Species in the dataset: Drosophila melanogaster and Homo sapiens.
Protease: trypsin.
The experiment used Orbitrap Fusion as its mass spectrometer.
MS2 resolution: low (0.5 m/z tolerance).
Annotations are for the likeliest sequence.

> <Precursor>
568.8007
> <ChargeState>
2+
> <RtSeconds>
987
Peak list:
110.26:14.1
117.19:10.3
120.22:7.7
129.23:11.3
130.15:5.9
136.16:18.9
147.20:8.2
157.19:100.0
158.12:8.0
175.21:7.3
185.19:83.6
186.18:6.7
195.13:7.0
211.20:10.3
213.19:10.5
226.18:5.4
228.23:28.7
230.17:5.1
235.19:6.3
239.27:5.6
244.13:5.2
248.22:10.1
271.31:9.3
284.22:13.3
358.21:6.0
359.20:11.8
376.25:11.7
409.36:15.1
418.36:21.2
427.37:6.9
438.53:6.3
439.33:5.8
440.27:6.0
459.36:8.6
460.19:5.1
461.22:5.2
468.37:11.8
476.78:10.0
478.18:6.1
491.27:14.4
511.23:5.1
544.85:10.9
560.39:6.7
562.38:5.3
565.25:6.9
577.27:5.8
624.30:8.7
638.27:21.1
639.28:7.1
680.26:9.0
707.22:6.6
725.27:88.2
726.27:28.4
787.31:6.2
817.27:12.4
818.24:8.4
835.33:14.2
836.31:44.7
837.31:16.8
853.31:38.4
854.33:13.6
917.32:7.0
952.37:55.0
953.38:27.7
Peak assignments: 120.22 is Imm-F, 129.23 is y1-H2O, 147.20 is y1, 157.19 is a2, 185.19 is b2, 230.17 is y2-H2O, 248.22 is y2, 284.22 is b3, 358.21 is y3-H2O, 359.20 is y3-NH3, 376.25 is y3, 427.37 is y7++, 476.78 is y8++, 491.27 is y4, 638.27 is y5, 639.28 is y5 13C, 707.22 is y6-H2O, 725.27 is y6, 726.27 is y6 13C, 835.33 is y7-H2O, 836.31 is y7-NH3, 837.31 is y7-NH3 13C, 853.31 is y7, 854.33 is y7 13C, 952.37 is y8, 953.38 is y8 13C
Ranked matches:
- AIVQSFDQTK	0.99
Calculated mass: 1135.5873 Da
Precursor mass error: -0.4 ppm
Backbone bonds with an ion: 8 of 9
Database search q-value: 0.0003
Source protein: Integrator complex subunit 1 (IntS1, Q9W1C5)
Protein's organism: Drosophila melanogaster
Measured neutral mass: 1135.587 Da
Stretches of unproven order: A1-I2